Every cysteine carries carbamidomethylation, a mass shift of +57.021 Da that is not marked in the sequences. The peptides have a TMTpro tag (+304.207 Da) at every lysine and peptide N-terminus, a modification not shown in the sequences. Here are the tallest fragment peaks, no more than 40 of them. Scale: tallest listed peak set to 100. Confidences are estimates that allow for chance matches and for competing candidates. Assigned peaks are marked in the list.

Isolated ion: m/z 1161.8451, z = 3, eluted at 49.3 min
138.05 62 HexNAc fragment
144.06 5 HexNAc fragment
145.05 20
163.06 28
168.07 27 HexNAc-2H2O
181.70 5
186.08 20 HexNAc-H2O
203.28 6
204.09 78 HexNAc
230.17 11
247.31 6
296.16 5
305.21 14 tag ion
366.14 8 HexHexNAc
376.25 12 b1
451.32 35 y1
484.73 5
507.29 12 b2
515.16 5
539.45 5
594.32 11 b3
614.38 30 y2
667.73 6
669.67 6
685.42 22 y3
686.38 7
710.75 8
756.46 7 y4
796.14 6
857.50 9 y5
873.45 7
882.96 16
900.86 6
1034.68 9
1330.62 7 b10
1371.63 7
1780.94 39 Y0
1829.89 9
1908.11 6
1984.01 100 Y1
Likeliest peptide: AMSSN(HexNAc2Hex8)ETAAYK [90%]
Formula: C128[13C]14H233N17[15N]4O75S | Theoretical neutral mass: 3482.5136 Da | Precursor error: -0.0 ppm | Share of listed intensity explained: 72% | Protein match: Dolichyl-diphosphooligosaccharide--protein glycosyltransferase subunit STT3B (Stt3b, Q3TDQ1) | Precursor neutral mass: 3482.513 Da

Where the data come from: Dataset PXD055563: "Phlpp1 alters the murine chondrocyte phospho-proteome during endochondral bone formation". Sample species: Mus musculus. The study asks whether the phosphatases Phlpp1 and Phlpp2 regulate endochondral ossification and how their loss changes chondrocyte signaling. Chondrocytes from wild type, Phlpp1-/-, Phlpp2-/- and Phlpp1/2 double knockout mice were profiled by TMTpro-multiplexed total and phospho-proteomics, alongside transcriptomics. Conditions of this sample: material: chondrocytes; extract: total protein (unenriched); fraction: 12. Enzyme: trypsin. Instrument | Orbitrap Fusion Lumos.